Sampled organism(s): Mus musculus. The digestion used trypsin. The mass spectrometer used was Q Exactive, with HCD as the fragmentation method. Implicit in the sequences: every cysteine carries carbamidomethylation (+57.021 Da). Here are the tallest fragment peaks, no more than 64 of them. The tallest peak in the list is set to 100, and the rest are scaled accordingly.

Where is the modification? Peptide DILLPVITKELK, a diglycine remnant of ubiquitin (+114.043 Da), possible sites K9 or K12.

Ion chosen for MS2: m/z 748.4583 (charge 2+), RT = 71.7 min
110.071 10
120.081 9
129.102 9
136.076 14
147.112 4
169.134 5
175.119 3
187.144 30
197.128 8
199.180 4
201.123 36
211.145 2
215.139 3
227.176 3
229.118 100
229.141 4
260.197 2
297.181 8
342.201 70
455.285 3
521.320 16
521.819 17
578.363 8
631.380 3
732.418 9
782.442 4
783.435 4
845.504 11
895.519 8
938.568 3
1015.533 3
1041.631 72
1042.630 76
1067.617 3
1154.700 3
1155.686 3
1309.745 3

The modification is located at K9, i.e. DILLPVITK[GG]ELK. y1 at 147.112 and y2 at 260.197 will fit K9 but will not fit K12.

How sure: confident, 99%
Fragment assignments: 129.102 -> y1-H2O, 147.112 -> y1, 169.134 -> internal PV-CO, 187.144 -> internal IT-CO, 197.128 -> internal PV, 199.180 -> internal IL-CO, 201.123 -> a2, 211.145 -> internal LP, 215.139 -> internal IT, 227.176 -> internal IL, 229.118 -> b2, 260.197 -> y2, 342.201 -> b3, 455.285 -> b4, 521.320 -> y8^2+, 521.819 -> y8^2+ isotope, 631.380 -> y4, 732.418 -> y5, 782.442 -> internal PVITK[GG]E, 845.504 -> y6, 1041.631 -> y8, 1042.630 -> y8 isotope, 1154.700 -> y9